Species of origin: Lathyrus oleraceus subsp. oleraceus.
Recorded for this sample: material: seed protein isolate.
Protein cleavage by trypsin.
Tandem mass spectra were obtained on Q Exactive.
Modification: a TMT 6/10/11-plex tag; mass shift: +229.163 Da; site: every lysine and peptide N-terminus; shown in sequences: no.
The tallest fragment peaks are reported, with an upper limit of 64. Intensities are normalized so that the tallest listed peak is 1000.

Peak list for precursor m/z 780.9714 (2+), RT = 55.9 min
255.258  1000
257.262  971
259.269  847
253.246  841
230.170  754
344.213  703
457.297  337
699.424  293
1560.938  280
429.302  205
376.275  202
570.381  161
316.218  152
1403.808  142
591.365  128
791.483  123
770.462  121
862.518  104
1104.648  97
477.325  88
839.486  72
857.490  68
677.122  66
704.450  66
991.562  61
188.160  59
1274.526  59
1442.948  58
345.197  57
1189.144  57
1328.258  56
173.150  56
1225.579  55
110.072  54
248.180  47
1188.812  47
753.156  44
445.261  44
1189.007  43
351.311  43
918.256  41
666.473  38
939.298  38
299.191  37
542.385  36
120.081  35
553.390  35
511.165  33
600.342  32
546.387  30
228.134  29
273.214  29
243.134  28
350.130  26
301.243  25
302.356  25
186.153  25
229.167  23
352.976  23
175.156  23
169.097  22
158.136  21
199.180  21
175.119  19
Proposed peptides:
  NILEASLNTK (confidence 0.99)
Calculated monoisotopic mass: 1559.9289 Da; Mass error: -0.4 ppm; Share of listed intensity explained: 43%; Backbone bonds with an ion: 9 of 9; Observed mass: 1559.928 Da; Residues the ladder does not order: none
Peak identities:
230.170: intact tag
316.218: a1
344.213: b1
376.275: y1
429.302: a2
457.297: b2
477.325: y2
542.385: a3
570.381: b3
591.365: y3
699.424: b4
704.450: y4
770.462: b5
791.483: y5
839.486: b6-H2O
857.490: b6
862.518: y6
991.562: y7
1104.648: y8
1560.938: prec